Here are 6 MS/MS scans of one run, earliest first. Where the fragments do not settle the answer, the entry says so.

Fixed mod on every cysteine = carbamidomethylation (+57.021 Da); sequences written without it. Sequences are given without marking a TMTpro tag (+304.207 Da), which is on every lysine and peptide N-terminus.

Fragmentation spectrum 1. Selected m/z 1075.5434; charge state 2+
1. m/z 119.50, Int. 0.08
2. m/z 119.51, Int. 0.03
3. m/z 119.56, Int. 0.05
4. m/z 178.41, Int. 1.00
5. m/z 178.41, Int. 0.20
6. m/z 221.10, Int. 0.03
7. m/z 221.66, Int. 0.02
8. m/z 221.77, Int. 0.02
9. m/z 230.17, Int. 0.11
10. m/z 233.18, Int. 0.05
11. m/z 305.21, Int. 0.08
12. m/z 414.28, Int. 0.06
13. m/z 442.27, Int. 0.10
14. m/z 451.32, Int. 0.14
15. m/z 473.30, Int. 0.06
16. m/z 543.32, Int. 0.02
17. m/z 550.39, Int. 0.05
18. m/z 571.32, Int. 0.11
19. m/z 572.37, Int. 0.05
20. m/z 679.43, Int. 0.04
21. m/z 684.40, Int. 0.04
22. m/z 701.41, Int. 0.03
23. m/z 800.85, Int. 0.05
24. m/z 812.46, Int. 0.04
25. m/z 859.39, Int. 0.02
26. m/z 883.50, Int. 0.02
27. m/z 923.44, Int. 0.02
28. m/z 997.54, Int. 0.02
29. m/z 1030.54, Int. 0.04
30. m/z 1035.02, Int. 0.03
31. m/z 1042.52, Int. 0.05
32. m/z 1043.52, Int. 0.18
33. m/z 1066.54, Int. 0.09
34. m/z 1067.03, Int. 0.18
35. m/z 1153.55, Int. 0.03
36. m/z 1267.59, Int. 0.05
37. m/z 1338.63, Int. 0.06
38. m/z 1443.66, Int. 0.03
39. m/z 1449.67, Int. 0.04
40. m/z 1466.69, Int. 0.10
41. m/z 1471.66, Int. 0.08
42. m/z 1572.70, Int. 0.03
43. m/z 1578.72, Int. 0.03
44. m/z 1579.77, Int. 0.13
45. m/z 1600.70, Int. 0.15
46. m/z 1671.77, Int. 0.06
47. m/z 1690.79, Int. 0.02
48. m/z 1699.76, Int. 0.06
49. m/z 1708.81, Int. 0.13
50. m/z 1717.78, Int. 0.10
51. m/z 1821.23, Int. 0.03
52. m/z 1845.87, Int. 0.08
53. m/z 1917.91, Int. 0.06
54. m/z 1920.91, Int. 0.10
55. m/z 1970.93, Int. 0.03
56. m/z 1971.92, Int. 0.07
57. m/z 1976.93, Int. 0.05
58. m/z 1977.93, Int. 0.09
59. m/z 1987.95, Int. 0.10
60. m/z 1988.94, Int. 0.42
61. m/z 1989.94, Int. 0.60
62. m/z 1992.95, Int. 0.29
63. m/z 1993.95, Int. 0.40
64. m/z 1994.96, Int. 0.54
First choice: HELQANCYEEVK and a sodium ion in place of a proton (+21.982 Da), position not fixed by the fragments (strong)
Species: Homo sapiens
Assignments:
- 1067.03: prec-NH3++
- 1600.70: b10
- 451.32: y1
- 1579.77: y10
- 1708.81: y11
- 571.32: b2
- 442.27: b1
- 1466.69: y9
- 1066.54: prec-H2O++
- 1471.66: b9
- 305.21: tag ion
- 1699.76: b11
- 1338.63: y8
- 414.28: a1
- 1671.77: a11
- 800.85: b10++
- 550.39: y2
- 1267.59: y7
- 812.46: b4
- 684.40: b3
- 1449.67: y9-NH3
- 679.43: y3
- 1443.66: a9
- 1153.55: y6
- 1572.70: a10
- 997.54: b6
- 883.50: b5
- 543.32: a2

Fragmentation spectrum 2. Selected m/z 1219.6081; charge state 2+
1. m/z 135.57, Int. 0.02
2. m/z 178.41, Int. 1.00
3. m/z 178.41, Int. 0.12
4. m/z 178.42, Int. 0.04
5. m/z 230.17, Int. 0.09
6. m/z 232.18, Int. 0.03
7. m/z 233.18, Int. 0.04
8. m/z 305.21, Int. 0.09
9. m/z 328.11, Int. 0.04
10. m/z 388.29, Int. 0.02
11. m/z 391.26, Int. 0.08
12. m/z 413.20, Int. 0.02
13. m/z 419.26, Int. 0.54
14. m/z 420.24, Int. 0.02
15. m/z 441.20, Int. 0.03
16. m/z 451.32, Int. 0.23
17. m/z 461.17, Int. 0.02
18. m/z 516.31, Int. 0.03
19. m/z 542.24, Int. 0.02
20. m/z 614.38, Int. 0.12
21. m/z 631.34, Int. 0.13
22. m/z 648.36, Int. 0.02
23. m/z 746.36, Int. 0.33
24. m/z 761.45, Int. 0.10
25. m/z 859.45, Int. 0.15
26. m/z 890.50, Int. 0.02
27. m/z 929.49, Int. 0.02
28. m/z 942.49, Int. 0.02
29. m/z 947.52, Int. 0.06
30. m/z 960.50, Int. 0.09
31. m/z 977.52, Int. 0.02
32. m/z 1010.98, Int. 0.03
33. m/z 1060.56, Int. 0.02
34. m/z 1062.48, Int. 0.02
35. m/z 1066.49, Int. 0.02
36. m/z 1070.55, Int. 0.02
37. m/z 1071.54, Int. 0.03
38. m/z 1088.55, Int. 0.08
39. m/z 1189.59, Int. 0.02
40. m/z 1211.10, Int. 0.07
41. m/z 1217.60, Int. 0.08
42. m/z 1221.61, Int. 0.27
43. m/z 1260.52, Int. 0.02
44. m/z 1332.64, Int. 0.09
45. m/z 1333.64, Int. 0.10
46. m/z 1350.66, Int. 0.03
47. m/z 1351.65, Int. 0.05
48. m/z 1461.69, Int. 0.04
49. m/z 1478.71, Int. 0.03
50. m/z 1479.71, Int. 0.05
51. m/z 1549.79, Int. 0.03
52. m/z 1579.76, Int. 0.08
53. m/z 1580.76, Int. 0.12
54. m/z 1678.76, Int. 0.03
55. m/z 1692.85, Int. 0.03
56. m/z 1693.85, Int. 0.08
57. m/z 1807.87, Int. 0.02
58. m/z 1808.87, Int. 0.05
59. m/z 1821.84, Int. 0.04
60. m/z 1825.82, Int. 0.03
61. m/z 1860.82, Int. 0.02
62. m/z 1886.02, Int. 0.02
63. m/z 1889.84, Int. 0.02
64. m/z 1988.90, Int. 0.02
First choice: NPDDITQEE(-h2o)YGEFYK (strong)
Molecular formula: C98[13C]14H162N20[15N]4O36 | Precursor error: +3.4 ppm | Species: Homo sapiens
Assignments:
- 419.26: b1
- 746.36: b4
- 1221.61: y7
- 451.32: y1
- 859.45: b5
- 631.34: b3
- 614.38: y2
- 1580.76: y10 13C
- 761.45: y3
- 1333.64: y8-H2O 13C
- 960.50: b6
- 305.21: tag ion
- 1332.64: y8-H2O
- 1579.76: y10
- 1217.60: b8
- 391.26: a1
- 1088.55: b7
- 1211.10: prec-NH3++
- 947.52: y5
- 1479.71: y9 13C
- 1351.65: y8 13C
- 1808.87: y12 13C
- 1461.69: y9-NH3
- 328.11: internal PDD
- 1350.66: y8
- 1478.71: y9
- 1692.85: y11
- 441.20: internal PDDI
- 516.31: b2
- 1807.87: y12
- 942.49: b6-H2O
- 1070.55: b7-H2O
- 890.50: y4
- 461.17: internal EE(-h2o)YG
- 1060.56: a7
- 542.24: internal PDDIT

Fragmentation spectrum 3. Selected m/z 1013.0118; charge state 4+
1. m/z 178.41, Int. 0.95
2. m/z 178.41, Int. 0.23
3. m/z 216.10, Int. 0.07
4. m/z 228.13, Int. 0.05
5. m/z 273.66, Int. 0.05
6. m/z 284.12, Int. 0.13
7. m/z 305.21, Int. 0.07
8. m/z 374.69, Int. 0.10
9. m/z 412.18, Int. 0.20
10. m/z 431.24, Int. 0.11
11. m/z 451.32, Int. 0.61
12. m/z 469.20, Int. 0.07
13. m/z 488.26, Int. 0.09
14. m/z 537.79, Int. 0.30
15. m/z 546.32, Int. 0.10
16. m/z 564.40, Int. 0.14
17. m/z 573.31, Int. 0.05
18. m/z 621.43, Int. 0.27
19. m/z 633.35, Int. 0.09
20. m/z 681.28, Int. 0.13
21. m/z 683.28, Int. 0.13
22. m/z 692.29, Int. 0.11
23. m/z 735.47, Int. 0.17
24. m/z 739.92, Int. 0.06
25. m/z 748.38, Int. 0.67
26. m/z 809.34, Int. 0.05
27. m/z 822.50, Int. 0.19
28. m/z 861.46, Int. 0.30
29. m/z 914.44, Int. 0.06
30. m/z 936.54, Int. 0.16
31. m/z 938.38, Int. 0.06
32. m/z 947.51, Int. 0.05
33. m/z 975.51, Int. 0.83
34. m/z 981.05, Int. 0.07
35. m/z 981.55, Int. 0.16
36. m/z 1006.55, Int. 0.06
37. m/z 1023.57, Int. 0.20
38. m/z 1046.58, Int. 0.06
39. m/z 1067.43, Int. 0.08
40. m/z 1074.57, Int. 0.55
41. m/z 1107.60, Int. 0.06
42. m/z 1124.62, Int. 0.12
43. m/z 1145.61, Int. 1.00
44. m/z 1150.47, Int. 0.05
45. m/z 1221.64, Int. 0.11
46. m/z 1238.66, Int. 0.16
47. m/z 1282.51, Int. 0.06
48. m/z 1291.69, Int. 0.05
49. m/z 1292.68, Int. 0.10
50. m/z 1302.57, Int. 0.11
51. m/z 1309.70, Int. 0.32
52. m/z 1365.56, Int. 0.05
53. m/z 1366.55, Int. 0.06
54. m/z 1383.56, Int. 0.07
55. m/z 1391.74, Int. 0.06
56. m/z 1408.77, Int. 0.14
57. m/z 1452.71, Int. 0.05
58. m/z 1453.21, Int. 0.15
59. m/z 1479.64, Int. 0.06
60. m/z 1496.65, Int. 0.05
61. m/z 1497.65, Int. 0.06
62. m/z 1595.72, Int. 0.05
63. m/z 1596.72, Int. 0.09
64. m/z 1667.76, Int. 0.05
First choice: PGSSDINVAPGEQGPDQEETNTLVANTSNSNGLK (very strong)
Molecular formula: C156[13C]14H276N44[15N]4O65 | Precursor error: +1.5 ppm | Species: Homo sapiens
Assignments:
- 1145.61: b9
- 975.51: b7
- 748.38: b5
- 451.32: y1
- 1074.57: b8
- 1309.70: y10
- 861.46: b6
- 621.43: y3
- 412.18: internal PGEQ
- 1023.57: y7
- 822.50: y5
- 735.47: y4
- 1238.66: y9
- 936.54: y6
- 1453.21: y25++ 13C
- 1408.77: y11
- 564.40: y2
- 284.12: internal PGE
- 1124.62: y8
- 1221.64: y9-NH3
- 1292.68: y10-NH3
- 546.32: b3
- 633.35: b4
- 469.20: internal PGEQG
- 216.10: internal TN
- 305.21: tag ion
- 1006.55: y7-NH3
- 1046.58: a8
- 1107.60: y8-NH3
- 1391.74: y11-NH3
- 1452.71: y25++
- 228.13: internal IN
- 947.51: a7
- 1291.69: y10-H2O

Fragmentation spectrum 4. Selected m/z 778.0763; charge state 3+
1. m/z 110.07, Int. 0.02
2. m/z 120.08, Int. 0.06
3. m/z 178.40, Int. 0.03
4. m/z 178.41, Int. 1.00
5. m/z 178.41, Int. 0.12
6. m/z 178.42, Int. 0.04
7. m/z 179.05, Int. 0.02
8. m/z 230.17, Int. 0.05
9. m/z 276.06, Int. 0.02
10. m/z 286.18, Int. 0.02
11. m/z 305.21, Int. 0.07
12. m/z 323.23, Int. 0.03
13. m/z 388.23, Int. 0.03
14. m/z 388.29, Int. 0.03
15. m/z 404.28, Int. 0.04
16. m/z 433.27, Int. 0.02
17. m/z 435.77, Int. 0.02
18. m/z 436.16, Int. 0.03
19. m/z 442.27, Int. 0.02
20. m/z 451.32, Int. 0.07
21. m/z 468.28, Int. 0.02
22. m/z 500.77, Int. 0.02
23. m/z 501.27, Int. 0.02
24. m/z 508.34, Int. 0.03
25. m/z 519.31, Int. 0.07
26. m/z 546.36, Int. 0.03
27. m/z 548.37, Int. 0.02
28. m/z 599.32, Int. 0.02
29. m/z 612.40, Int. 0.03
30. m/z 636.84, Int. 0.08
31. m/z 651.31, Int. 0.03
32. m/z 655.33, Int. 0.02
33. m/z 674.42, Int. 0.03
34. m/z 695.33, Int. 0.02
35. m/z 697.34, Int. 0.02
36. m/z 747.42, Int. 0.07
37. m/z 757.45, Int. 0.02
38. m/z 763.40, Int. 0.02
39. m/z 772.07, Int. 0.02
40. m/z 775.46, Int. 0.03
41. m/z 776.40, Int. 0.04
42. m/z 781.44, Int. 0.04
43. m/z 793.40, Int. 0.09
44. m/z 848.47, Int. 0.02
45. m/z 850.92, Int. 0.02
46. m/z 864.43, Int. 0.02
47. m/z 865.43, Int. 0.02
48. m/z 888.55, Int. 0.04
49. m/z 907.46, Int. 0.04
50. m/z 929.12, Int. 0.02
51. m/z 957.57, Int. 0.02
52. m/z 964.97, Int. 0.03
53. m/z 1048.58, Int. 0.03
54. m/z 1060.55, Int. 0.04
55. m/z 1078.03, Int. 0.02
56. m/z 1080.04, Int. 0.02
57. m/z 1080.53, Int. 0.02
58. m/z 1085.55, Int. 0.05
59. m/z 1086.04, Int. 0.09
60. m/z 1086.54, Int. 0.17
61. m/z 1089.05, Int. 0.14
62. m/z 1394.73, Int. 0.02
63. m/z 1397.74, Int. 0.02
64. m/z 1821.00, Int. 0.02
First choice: VDIDTPDINIEGSEGK + a sodium ion in place of a proton (+21.982 Da) (site open) (strong)
Species: Homo sapiens
Assignments:
- 793.40: y12++
- 636.84: y9++
- 451.32: y1
- 747.42: b4
- 305.21: tag ion
- 519.31: b2
- 404.28: b1
- 907.46: y14++
- 781.44: y5
- 1060.55: b7
- 964.97: y15++
- 508.34: y2
- 848.47: b5
- 850.92: y13++
- 772.07: prec-H2O+++

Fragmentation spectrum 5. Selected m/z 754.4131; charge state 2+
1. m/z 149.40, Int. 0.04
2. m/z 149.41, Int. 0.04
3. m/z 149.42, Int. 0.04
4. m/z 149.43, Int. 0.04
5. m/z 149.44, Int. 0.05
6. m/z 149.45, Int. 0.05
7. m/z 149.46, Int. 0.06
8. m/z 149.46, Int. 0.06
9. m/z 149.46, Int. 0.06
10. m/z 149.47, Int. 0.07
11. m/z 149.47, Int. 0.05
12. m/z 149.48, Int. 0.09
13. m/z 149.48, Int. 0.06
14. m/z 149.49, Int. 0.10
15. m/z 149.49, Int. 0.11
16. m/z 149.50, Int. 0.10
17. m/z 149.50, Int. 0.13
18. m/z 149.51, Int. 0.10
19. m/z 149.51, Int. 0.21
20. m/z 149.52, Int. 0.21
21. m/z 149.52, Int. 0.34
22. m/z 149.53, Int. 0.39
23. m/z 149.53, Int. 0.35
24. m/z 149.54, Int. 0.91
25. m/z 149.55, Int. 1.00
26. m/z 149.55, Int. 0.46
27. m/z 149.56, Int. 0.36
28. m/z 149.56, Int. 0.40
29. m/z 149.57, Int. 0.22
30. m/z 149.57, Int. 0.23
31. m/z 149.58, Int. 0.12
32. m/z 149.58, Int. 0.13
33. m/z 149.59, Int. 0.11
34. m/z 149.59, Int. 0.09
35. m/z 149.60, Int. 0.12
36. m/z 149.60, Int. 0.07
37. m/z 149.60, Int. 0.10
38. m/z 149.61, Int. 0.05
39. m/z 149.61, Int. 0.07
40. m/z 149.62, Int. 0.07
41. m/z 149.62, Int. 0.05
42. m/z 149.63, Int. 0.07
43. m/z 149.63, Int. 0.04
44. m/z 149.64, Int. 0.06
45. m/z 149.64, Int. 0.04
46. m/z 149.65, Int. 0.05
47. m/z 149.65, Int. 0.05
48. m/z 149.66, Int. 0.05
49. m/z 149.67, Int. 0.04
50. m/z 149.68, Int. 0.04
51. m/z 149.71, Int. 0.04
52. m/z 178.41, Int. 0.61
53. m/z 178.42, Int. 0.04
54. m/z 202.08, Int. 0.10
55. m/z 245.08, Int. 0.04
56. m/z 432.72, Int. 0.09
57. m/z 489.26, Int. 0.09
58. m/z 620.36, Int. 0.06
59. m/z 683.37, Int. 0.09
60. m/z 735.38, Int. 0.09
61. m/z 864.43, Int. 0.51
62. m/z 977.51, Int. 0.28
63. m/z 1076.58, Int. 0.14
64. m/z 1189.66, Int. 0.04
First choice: SDIDEIVLVGGS (moderate)
Assignments:
- 864.43: b5
- 977.51: b6
- 1076.58: b7
- 202.08: y3-H2O
- 489.26: b2-H2O
- 735.38: b4
- 620.36: b3
- 1189.66: b8

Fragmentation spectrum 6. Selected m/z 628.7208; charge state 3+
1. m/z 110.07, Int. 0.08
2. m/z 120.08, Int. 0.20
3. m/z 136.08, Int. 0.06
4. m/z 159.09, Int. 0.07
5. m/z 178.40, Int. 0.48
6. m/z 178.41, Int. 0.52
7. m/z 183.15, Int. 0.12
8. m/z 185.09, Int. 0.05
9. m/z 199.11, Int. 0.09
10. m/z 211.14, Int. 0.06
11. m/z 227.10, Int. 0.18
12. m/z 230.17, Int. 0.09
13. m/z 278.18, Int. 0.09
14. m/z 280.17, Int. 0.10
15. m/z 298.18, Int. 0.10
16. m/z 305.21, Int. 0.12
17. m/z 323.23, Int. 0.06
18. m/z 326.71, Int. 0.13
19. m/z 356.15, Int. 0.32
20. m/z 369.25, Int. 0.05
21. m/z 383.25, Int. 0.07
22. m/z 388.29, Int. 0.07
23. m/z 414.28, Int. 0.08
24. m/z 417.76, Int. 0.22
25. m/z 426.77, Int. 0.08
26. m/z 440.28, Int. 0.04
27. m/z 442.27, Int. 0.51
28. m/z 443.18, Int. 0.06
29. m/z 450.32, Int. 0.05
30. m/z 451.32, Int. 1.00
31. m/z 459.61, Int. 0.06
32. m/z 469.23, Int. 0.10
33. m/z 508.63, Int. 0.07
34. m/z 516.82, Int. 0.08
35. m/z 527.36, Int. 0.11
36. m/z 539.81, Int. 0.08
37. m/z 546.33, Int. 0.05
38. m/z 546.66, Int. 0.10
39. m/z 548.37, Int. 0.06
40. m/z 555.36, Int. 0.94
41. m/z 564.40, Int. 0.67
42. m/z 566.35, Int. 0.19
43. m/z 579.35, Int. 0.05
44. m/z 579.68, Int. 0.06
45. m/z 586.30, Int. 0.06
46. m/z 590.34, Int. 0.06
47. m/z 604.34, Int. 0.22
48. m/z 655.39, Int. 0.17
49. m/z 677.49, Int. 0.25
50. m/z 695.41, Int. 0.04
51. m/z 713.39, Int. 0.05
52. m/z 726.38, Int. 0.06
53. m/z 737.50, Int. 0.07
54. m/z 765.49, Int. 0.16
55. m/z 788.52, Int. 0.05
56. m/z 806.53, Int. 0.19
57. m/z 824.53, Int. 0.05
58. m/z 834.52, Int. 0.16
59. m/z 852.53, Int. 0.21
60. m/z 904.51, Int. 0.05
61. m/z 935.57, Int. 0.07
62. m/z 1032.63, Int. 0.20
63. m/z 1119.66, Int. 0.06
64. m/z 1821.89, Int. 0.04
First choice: HLPLSPEELLK (very strong)
Molecular formula: C75[13C]14H148N16[15N]4O23 | Precursor error: +1.5 ppm | Species: Homo sapiens
Assignments:
- 451.32: y1
- 555.36: b2
- 564.40: y2
- 442.27: b1
- 356.15: internal PEE
- 677.49: y3
- 417.76: b5-H2O++
- 604.34: b8++
- 852.53: b5
- 1032.63: y6
- 806.53: y4
- 227.10: internal PE
- 765.49: b4
- 834.52: b5-H2O
- 326.71: b3++
- 183.15: internal LP-CO
- 305.21: tag ion
- 527.36: a2
- 280.17: internal PLS-H2O
- 298.18: internal PLS
- 469.23: internal PEEL
- 199.11: internal PE-CO
- 278.18: b2++
- 539.81: b7++
- 110.07: H immonium
- 426.77: b5++
- 414.28: a1
- 516.82: y6++
- 737.50: a4
- 935.57: y5
- 383.25: b4++
- 1119.66: y7
- 211.14: internal LP
- 443.18: internal SPEE
- 788.52: y4-H2O
- 185.09: internal SP
- 824.53: a5

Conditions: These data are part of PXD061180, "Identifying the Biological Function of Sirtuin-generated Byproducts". This sample is of Homo sapiens origin. The sample: strain: HCT116; material: cell lysate; extract: soluble fraction after 48-58 °C heat gradient; multiplexed treatments: water control, O-acetyl-ADP-ribose, ADP-ribose, nicotinamide, NAD, AMP (1 mM each). The sample was digested using trypsin. Spectra were recorded on Orbitrap Fusion Lumos using HCD fragmentation.